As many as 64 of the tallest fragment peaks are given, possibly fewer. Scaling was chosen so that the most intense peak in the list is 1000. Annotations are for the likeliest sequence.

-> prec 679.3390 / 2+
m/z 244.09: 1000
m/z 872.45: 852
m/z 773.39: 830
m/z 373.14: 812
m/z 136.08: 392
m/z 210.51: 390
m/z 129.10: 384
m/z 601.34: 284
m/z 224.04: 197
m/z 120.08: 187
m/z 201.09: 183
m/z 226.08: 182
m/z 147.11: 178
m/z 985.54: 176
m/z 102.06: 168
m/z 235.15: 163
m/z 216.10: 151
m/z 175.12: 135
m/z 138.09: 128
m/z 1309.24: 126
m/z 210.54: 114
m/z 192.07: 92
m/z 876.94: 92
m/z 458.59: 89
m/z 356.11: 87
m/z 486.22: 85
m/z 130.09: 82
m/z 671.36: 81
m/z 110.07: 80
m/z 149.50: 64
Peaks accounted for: 175.12 y1; 601.34 y5; 773.39 y7; 872.45 y8; 985.54 y9; 244.09 b2; 373.14 b3; 486.22 b4; 226.08 b2-18; 356.11 b3-17; 216.10 a2; 102.06 imm(E)
Match: NEEIVGDAIQNR (confidence 0.99)
Calculated mass: 1356.6634 Da
Error: +0.1 ppm
Bond coverage: 6 of 11
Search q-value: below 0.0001
Protein's organism: Bacillus subtilis
Measured neutral mass: 1356.663 Da
Order not shown by the fragments: N1-E2, G6-D7, A8-N11

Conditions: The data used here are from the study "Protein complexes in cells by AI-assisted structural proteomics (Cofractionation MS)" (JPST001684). Species sampled: Bacillus subtilis subsp. subtilis str. 168. The sample: strain: 168. The protease here was trypsin. Note that the instrument was Q Exactive.